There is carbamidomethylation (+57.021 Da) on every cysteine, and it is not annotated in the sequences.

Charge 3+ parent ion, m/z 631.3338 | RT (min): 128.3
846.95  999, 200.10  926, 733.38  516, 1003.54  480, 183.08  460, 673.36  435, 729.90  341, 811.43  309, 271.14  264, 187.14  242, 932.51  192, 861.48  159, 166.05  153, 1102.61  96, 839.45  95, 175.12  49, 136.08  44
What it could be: {"AQAYINEVAAKGETIASR": "secure"}
PTMs: none
Precursor mass error: -0.2 ppm
Matched intensity: 91%
Protein: Transketolase (tktA, Q88D62)
Location: 340-357
Order not fixed by the main ion series: A1-Q2, N6-E7, G12-S17
Peak annotations: 136.08 = Imm-Y; 175.12 = y1; 183.08 = b2-NH3; 200.10 = b2; 271.14 = b3; 673.36 = y13^2+; 729.90 = y14^2+; 733.38 = y7; 811.43 = y15^2+; 846.95 = y16^2+; 861.48 = y8; 932.51 = y9; 1003.54 = y10; 1102.61 = y11

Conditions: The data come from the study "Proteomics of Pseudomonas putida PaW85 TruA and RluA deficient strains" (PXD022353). Organism: Pseudomonas putida KT2440. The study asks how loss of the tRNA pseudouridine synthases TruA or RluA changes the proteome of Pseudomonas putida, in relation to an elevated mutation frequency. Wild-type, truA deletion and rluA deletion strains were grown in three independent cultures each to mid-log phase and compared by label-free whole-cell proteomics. Recorded for this sample: strain: PaW85 (KT2440 isogenic); material: whole cells; genotype: truA deletion; medium: M9 glucose + casamino acids; time: mid-log phase. The digest was prepared with trypsin. Data acquired on LTQ Orbitrap XL.